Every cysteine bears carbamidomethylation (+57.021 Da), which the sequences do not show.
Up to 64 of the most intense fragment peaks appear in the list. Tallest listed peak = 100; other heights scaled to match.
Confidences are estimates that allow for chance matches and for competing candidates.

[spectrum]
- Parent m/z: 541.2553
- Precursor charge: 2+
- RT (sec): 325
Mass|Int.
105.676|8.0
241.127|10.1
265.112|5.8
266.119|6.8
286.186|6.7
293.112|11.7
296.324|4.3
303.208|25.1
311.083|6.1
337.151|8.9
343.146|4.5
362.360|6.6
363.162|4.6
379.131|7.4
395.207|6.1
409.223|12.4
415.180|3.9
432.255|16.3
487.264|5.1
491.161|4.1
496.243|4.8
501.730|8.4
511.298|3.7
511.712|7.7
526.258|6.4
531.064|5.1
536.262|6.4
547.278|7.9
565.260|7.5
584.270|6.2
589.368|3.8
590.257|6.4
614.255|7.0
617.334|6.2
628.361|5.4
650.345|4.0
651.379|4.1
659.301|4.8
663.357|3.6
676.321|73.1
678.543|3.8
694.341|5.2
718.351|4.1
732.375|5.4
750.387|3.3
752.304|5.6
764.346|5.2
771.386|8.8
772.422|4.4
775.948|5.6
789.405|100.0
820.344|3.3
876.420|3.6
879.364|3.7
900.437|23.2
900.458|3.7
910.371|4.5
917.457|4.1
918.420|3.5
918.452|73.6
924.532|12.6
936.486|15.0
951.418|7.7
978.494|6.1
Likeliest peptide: YEIEDEKR (confidence 0.90)
PTMs: none
Elemental formula: C46H72N12O18
Error: -11.7 ppm
Intensity explained: 55%
Bonds covered: 6 of 7
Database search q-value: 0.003
From protein: Desmoplakin (Dsp, E9Q557)
Organism: Mus musculus
Peptide ends: one end was not made by the enzyme
Order taken from the database: K7-R8
Fragment annotation: y2 303.208, y3 432.255, y4 547.278, y5 676.321, y6 789.405, y6²⁺ 395.207, y7 918.452, b2 293.112, y2-NH3 286.186, y5-NH3 659.301, y6-H2O 771.386, y7-H2O 900.437, a2 265.112

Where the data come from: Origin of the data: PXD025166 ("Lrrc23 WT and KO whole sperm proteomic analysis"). Sample organism: Mus musculus. Experimental condition: material: sperm; genotype: Lrrc23 knockout; extract: urea lysate, trypsin digest. The proteins had been digested by trypsin. MS instrument: timsTOF Pro.